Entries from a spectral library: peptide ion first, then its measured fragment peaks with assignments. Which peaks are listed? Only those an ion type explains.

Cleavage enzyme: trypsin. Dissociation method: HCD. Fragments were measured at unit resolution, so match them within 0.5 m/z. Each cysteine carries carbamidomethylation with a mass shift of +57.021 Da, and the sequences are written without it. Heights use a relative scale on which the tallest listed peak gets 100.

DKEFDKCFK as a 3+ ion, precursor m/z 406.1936
120.1	42	immonium F
129.1	100	y1-H2O
147.1	17	y1
244.2	29	b2
277.1	7	y2-NH3
291.8	46	y4 2+
294.2	15	y2
349.4	50	y5 2+
355.1	19	b3-H2O
368.1	31	y8 3+
373.2	38	b3
374.2	11	b3 13C
400.4	48	precursor-H2O 3+
422.9	27	y6 2+
454.2	58	y3
455.1	13	y3 13C
487.3	11	y7 2+
520.1	13	b4
542.4	7	y8-H2O 2+
551.3	11	y8 2+
582.2	50	y4
583.3	17	y4 13C
635.3	14	b5
697.2	36	y5
698.3	13	y5 13C
Confidence in the match: near certain

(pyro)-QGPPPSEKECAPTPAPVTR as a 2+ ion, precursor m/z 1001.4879
175.1	24	y1
259.2	5	y2-NH3
266.1	80	b3
276.2	10	y2
335.2	31	a4
363.2	42	b4
364.2	5	b4 13C
432.2	7	a5
455.2	10	y4-NH3 or y9 2+
460.2	6	b5
472.2	65	y4
473.2	15	y4 13C
519.2	6	a6
529.2	19	b6-H2O
543.2	6	y5
547.2	20	b6
548.3	6	b6 13C
640.4	74	y6
641.3	31	y6 13C
658.3	19	b7-H2O
664.0	20	y12 2+
676.3	10	b7
728.6	6	y13 2+
741.3	12	y7
820.5	12	y15 2+ or y8-H2O
838.4	100	y8
839.4	55	y8 13C
869.2	76	y16 2+
909.5	32	y9
910.4	16	y9 13C
915.4	8	b9-H2O
917.7	86	y17 2+
933.4	23	b9
934.4	12	b9 13C
992.7	17	precursor-H2O 2+
1198.5	9	y11
1199.5	5	y11 13C
1326.6	8	y12
1639.8	19	y15
1640.8	21	y15 13C
Confidence in the match: near certain

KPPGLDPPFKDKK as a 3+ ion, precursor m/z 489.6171
120.1	10	immonium F
129.2	61	y1-H2O
147.1	23	y1
226.2	11	b2
275.2	20	y2
430.5	100	y7 2+
597.1	15	b11 2+
608.3	56	b6
609.3	20	b6 13C
621.4	23	y11 2+
670.1	32	y12 2+
859.4	11	y7
Confidence in the match: near certain

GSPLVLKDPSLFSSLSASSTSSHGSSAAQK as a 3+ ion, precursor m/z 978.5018
147.1	34	y1
223.9	28	b3-H2O
242.2	28	b3
346.2	30	y3
355.1	100	b4
356.1	27	b4 13C
454.2	84	b5
567.5	48	b6
648.3	50	y7
771.3	27	b15 2+
785.1	66	y8
810.3	90	b8
811.3	51	b8 13C
840.3	27	y18 2+
860.8	73	y26 3+
863.6	42	b27 3+
872.6	46	y9
959.4	55	y10
Confidence in the match: near certain

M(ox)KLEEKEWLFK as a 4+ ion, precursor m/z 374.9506
120.2	46	immonium F
129.2	81	y1-H2O
147.2	71	y1
159.2	27	immonium W
276.2	20	b2 or y2-H2O
294.2	100	y2
388.2	24	b6 2+
407.2	25	y3
408.3	9	y3 13C
426.0	10	y6 2+
593.3	11	y4
Confidence in the match: near certain